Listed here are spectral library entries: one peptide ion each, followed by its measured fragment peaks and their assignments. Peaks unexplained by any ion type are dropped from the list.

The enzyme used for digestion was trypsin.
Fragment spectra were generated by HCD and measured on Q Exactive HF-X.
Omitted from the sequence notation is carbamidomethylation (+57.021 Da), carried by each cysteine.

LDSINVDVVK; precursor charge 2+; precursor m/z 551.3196
* [129.104, 930] y1-H2O
* [130.088, 371] y1-NH3
* [147.115, 784] y1
* [201.126, 987] a2
* [229.122, 958] b2
* [246.185, 250] y2
* [298.145, 325] b3-H2O
* [316.155, 391] b3
* [329.149, 237] internal-NVD
* [345.253, 203] y3
* [428.218, 449] internal-NVDV
* [460.284, 349] y4
* [559.352, 269] y5
* [673.397, 999] y6
* [873.517, 849] y8
* [988.543, 557] y9
Estimated confidence: 0.99

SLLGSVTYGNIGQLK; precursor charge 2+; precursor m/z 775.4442
* [129.104, 131] y1-H2O
* [130.088, 73] y1-NH3
* [136.078, 422] imm(Y)
* [147.115, 231] y1
* [171.115, 104] internal-LG
* [173.131, 708] a2
* [201.126, 918] b2
* [240.138, 124] internal-LGS-H2O
* [258.149, 144] internal-LGS
* [260.200, 185] y2
* [296.200, 75] b3-H2O
* [314.212, 148] b3
* [371.237, 120] b4
* [440.257, 167] b5-H2O
* [445.283, 317] y4
* [458.270, 80] b5
* [539.329, 105] b6-H2O
* [558.372, 107] y5
* [672.419, 86] y6
* [729.437, 528] y7
* [892.501, 454] y8
* [993.550, 999] y9
* [1092.619, 264] y10
* [1179.650, 193] y11
* [1218.669, 81] y12-H2O
* [1236.680, 686] y12
* [1349.756, 117] y13
Estimated confidence: 0.99

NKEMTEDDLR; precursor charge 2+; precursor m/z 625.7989
* [175.121, 132] y1
* [225.138, 86] b2-H2O
* [226.122, 440] b2-NH3
* [243.149, 341] b2
* [288.207, 999] y2
* [355.165, 97] b3-NH3
* [372.193, 344] b3
* [403.235, 109] y3
* [503.234, 95] b4
* [518.264, 85] y4
* [568.775, 179] y9²⁺
* [617.286, 194] precursor-NH3²⁺
* [647.309, 119] y5
* [748.358, 357] y6
* [879.400, 763] y7
* [963.390, 123] b8
* [990.432, 122] y8-H2O
* [1008.445, 890] y8
Estimated confidence: 0.99